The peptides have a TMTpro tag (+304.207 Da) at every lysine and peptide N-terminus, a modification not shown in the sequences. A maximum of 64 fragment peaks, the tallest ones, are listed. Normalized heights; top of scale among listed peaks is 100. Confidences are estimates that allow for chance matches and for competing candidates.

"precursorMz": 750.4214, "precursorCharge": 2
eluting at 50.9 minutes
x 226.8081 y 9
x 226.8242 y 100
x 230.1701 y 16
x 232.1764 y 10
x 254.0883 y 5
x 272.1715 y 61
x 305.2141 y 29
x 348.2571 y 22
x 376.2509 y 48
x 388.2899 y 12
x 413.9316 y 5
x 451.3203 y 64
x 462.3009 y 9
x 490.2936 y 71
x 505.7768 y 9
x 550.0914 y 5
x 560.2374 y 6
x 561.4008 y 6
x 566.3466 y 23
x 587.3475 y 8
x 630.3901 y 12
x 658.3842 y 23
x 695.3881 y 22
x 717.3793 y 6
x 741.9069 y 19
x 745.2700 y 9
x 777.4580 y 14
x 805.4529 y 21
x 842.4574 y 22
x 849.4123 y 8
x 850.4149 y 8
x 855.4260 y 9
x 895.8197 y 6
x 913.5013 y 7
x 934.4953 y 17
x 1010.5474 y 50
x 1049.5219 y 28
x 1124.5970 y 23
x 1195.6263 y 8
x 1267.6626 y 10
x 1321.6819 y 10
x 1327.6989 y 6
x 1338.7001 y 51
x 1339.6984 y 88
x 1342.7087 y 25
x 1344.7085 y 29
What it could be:
1) ANPAFEDK (prob. 0.99)
PTMs: only the fixed ones
Theoretical neutral mass: 1498.8277 Da
Precursor mass error: +0.4 ppm
Share of listed intensity explained: 52%
Backbone bonds with an ion: 7 of 7
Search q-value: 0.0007
Protein: PilZ domain-containing protein (B9G79_11480, A0A1Z3N9J6)
Position in protein: 4-11
Observed mass: 1498.828 Da
Stretches of unproven order: none
Annotation:
y1: 451.3203
y2: 566.3466
y3: 695.3881
y4: 842.4574
y5: 913.5013
y6: 1010.5474
y6 2+: 505.7768
y7: 1124.5970
b1: 376.2509
b2: 490.2936
b3: 587.3475
b4: 658.3842
b5: 805.4529
b6: 934.4953
b7: 1049.5219
a1: 348.2571
a2: 462.3009
a4: 630.3901
a5: 777.4580
p-NH3 2+: 741.9069
PAFED internal: 560.2374
intact tag: 305.2141

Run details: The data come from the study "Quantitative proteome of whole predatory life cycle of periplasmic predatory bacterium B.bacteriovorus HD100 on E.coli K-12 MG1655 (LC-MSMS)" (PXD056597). The specimen is from Bdellovibrio bacteriovorus HD100. Recorded for this sample: strain: HD100 and K-12 MG1655; material: cell pellet; genotype: wild type; medium: Ca/HEPES buffer. Protein digestion was performed with trypsin. Data acquired on Orbitrap Fusion Lumos.